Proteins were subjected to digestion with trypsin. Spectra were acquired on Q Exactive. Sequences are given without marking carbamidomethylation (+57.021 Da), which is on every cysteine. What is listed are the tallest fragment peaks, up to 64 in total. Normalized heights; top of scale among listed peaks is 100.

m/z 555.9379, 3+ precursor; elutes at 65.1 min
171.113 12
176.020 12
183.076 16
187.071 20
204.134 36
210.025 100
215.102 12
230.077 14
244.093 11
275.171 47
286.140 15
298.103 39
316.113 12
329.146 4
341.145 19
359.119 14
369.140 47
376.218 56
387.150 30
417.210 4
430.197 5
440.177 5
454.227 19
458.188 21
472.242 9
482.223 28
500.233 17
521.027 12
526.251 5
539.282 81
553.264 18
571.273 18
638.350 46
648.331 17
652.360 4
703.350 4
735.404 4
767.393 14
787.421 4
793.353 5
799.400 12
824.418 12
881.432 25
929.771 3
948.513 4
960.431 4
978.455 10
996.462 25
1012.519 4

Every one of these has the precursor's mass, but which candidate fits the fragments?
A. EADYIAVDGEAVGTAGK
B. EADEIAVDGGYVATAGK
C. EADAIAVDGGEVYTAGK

Option C, EADAIAVDGGEVYTAGK. Matches (b and y ions) = 4 for A, 4 for B and 13 for C.

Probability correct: 99%
Ion assignments:
mz,ion
171.113,internal AV
183.076,b2-H2O
187.071,internal AD
204.134,y2
215.102,internal VD
230.077,internal DGG
244.093,internal GGE
275.171,y3
286.140,internal AVD
298.103,b3-H2O
316.113,b3
329.146,internal VDGG
359.119,internal DGGE
369.140,b4-H2O
376.218,y4
387.150,b4
472.242,a5
482.223,b5-H2O
500.233,b5
539.282,y5
553.264,b6-H2O
571.273,b6
638.350,y6
767.393,y7
824.418,y8
881.432,y9
978.455,y10-H2O
996.462,y10